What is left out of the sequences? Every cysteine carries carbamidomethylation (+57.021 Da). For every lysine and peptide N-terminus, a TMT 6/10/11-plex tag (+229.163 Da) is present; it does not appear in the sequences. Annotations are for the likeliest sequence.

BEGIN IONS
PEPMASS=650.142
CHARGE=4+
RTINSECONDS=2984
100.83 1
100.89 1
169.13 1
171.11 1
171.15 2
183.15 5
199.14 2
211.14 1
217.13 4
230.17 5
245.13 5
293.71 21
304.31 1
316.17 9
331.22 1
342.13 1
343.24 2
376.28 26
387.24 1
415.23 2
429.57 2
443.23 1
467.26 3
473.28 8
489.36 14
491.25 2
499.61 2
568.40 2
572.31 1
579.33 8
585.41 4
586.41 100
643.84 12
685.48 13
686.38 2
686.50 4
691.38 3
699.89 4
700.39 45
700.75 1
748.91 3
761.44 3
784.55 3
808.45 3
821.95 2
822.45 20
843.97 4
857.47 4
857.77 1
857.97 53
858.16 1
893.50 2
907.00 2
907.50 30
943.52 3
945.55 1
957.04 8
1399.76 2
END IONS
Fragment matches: 376.28 is y1 +K; 489.36 is y2 +L; 586.41 is y3 +P; 293.71 is y3^2+; 685.48 is y4 +V; 343.24 is y4^2+; 784.55 is y5 +V; 331.22 is b1 +T; 491.25 is b2 +C; 945.55 is b4 +PK; 473.28 is b4^2+; 579.33 is b6^2+ +PD; 643.84 is b7^2+ +E; 1399.76 is b8 +L; 700.39 is b8^2+; 748.91 is b9^2+ +P; 822.45 is b10^2+ +F; 857.97 is b11^2+ +A; 907.50 is b12^2+ +V; 957.04 is b13^2+ +V; 568.40 is y3-H2O; 691.38 is b8-H2O^2+; 171.11 is AV internal; 171.15 is VV-CO internal; 183.15 is LP-CO internal; 199.14 is VV internal; 211.14 is LP internal; 217.13 is PF-CO internal; 245.13 is PF internal; 316.17 is PFA internal; 342.13 is PDE internal; 415.23 is PFAV internal; 230.17 is whole tag
Candidate: TCPKPDELPFAVVVPLK, probability 0.99
Elemental formula: C113[13C]12H204N23[15N]3O30S
Monoisotopic mass: 2596.5271 Da
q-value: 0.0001
Species: Rattus norvegicus
Residues the ladder does not order: P3-K4, P5-D6

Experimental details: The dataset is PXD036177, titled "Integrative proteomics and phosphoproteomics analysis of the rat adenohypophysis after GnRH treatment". The sample was prepared from Rattus norvegicus. Digestion enzyme: trypsin. Precursors were fragmented using HCD; instrument: Q Exactive HF.